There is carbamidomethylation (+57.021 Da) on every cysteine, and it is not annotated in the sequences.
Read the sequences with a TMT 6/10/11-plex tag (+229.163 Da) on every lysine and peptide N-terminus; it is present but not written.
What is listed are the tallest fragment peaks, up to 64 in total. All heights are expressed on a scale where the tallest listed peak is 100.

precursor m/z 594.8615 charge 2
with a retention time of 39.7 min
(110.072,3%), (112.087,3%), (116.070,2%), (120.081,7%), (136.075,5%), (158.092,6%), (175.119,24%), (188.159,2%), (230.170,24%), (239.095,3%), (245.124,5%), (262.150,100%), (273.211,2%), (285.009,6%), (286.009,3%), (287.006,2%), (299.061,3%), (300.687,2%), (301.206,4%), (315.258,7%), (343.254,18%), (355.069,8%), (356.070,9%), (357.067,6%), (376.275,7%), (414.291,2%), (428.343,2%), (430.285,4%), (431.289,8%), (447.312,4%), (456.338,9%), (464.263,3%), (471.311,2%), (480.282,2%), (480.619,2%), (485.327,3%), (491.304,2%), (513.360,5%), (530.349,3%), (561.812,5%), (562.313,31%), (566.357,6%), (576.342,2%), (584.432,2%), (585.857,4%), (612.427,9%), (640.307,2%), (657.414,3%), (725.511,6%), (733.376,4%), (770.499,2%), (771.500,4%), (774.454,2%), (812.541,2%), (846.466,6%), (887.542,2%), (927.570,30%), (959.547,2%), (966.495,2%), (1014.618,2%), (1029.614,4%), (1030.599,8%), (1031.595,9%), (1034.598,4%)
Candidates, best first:
1) LIGVLSDSR (prob. 99%)
PTMs: only the fixed ones | Theoretical neutral mass: 1187.7077 Da | Share of listed intensity explained: 58% | Species: Oceanidesulfovibrio marinus | Residues whose order the peaks leave open: none
Fragment annotation:
Imm-R-NH3: 112.087
y1-NH3: 158.092
y1: 175.119
cleaved tag: 230.170
y2-NH3: 245.124
y2: 262.150
a1: 315.258
b1: 343.254
a2: 428.343
b2: 456.338
b3: 513.360
a4: 584.432
prec-H2O 2+: 585.857
b4: 612.427
b5: 725.511
y7: 733.376
b6: 812.541
y8: 846.466
b7: 927.570

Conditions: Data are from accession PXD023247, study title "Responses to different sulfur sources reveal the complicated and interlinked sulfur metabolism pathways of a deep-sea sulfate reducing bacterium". The sample derives from Oceanidesulfovibrio marinus. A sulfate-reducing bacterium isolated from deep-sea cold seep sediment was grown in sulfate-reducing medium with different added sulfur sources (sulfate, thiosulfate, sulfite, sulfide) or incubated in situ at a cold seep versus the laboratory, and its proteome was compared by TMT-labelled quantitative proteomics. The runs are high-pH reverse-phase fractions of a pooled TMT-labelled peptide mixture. Proteins were cut into peptides with trypsin. Instrument: Q Exactive Plus (fragmentation by HCD).